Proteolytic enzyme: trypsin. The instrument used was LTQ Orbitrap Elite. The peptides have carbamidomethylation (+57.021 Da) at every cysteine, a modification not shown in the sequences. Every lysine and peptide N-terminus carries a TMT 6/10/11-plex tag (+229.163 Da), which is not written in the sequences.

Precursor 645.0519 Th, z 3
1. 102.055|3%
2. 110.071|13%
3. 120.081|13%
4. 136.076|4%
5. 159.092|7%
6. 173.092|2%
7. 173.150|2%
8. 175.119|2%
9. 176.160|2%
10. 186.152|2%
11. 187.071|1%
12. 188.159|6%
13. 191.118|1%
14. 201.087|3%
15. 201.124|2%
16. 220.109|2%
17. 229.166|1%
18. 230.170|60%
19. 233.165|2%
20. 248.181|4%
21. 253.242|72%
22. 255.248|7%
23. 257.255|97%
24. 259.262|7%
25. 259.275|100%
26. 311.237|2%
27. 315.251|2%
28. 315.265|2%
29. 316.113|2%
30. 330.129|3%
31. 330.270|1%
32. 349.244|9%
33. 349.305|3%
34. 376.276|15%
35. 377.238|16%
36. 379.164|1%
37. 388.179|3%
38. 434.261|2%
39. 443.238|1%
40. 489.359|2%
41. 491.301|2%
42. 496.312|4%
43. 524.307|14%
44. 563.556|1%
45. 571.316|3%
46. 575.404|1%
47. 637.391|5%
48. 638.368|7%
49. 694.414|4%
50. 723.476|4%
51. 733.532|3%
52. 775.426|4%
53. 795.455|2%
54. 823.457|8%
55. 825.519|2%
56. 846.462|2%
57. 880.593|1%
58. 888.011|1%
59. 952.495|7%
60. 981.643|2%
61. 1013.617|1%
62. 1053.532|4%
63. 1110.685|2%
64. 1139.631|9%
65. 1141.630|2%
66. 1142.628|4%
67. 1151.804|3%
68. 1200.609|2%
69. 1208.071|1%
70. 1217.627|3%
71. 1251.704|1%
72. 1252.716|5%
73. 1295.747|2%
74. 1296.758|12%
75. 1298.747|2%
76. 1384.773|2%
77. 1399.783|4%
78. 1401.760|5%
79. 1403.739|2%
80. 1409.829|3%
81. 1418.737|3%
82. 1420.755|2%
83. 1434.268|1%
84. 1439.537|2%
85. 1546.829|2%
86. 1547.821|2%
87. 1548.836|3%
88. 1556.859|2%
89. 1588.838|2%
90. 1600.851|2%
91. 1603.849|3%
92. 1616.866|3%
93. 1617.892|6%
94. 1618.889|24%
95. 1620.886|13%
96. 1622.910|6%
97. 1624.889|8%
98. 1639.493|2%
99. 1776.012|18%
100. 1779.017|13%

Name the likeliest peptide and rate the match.
FFLGEETFKK
Confidence in the match: 0.99

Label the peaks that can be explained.
imm(E) = 102.055, imm(F) = 120.081, cleaved tag = 230.170, a1 = 349.244, y1 = 376.276, b1 = 377.238, a2 = 496.312, b2 = 524.307, b3 = 637.391, b4 = 694.414, y2 = 733.532, a5 = 795.455, b5 = 823.457, y3 = 880.593, b6 = 952.495, y4 = 981.643, b7 = 1053.532, y5 = 1110.685, b8 = 1200.609, y7 = 1296.758, y8 = 1409.829